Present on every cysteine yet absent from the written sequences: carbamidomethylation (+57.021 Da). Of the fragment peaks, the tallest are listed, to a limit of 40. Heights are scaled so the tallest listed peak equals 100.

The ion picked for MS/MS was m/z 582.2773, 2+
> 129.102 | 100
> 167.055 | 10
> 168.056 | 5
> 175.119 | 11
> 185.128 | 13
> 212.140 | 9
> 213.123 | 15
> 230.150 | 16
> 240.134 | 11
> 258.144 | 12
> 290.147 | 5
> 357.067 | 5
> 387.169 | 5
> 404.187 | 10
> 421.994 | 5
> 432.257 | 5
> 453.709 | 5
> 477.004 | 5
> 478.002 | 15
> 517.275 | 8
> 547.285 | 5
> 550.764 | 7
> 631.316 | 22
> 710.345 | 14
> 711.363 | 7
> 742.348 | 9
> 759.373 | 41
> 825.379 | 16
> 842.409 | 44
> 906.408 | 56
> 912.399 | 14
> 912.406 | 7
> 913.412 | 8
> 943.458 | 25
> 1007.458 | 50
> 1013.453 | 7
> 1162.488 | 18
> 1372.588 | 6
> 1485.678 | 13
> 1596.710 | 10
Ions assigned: 175.119 [y1], 290.147 [y2], 404.187 [y3], 517.275 [y4], 631.316 [y5], 759.373 [y6], 906.408 [y7], 453.709 [y7 2+], 1007.458 [y8], 258.144 [b2], 842.409 [y7-CH4SO], 943.458 [y8-CH4SO], 240.134 [b2-H2O], 387.169 [b3-H2O], 742.348 [b6-H2O], 129.102 [a1], 230.150 [a2]
Top candidate: [Carbamyl]-LTM[Oxidation]QNLNDR [moderate] / [Carbamyl]-ITM[Oxidation]QNLNDR [very weak]
Measured neutral mass: 1162.540 Da

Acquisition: Sample organism: Pseudomonas aeruginosa BWHPSA046. Conditions of this sample: strain: PAO1; material: total cell lysate; extract: streptavidin enrichment of desthiobiotin-clicked proteins. Protease used: trypsin. Run on Q Exactive Plus. Fragments with a clear isotope pattern were recalculated as singly charged ions.